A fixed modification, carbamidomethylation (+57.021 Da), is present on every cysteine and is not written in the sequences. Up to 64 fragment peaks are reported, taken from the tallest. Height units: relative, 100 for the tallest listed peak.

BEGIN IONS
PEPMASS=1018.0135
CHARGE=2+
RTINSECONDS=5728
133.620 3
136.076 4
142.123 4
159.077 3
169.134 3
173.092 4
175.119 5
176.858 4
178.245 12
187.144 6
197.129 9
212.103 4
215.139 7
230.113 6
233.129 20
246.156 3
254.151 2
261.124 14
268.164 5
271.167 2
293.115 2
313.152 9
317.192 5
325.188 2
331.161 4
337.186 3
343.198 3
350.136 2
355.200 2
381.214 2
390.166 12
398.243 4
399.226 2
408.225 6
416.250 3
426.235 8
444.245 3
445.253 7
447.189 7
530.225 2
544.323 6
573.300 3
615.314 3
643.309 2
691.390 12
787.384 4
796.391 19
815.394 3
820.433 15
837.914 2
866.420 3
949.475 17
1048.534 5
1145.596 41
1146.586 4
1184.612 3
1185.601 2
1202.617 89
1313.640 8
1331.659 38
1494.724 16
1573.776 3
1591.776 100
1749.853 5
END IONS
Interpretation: LTAGTPYEGPVEEFVQAAR (confidence 0.99)
Mods: none
Molecular formula: C91H139N23O30
Theoretical neutral mass: 2034.0058 Da
Bond coverage: 17 of 18
Residues whose order the peaks leave open: L1-T2
Annotated peaks: 136.076 -> imm(Y), 159.077 -> int GT, 173.092 -> int TA, 175.119 -> y1, 187.144 -> a2, 197.129 -> b2-H2O, 212.103 -> int TAG-H2O, 215.139 -> b2, 230.113 -> int TAG, 233.129 -> int PY-CO, 246.156 -> y2, 254.151 -> int GPV, 261.124 -> int PY, 268.164 -> b3-H2O, 293.115 -> int YE, 317.192 -> y3, 325.188 -> b4-H2O, 331.161 -> int TAGT, 343.198 -> b4, 350.136 -> int YEG, 390.166 -> int PYE, 416.250 -> a5, 426.235 -> b5-H2O, 444.245 -> b5, 445.253 -> y4, 447.189 -> int PYEG, 544.323 -> y5, 573.300 -> y10 2+, 643.309 -> int PYEGPV, 691.390 -> y6, 787.384 -> y14-H2O 2+, 796.391 -> y14 2+, 815.394 -> b8-H2O, 820.433 -> y7, 837.914 -> y15-H2O 2+, 866.420 -> y16-H2O 2+, 949.475 -> y8, 1048.534 -> y9, 1145.596 -> y10, 1184.612 -> y11-H2O, 1185.601 -> y11-NH3, 1202.617 -> y11, 1313.640 -> y12-H2O, 1331.659 -> y12, 1494.724 -> y13, 1573.776 -> y14-H2O, 1591.776 -> y14, 1749.853 -> y16

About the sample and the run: Organism: Moorella thermoacetica ATCC 39073. The sample: strain: ATCC 39073. Protein digestion was performed with trypsin. MS/MS on Orbitrap Fusion Lumos, fragmentation by HCD.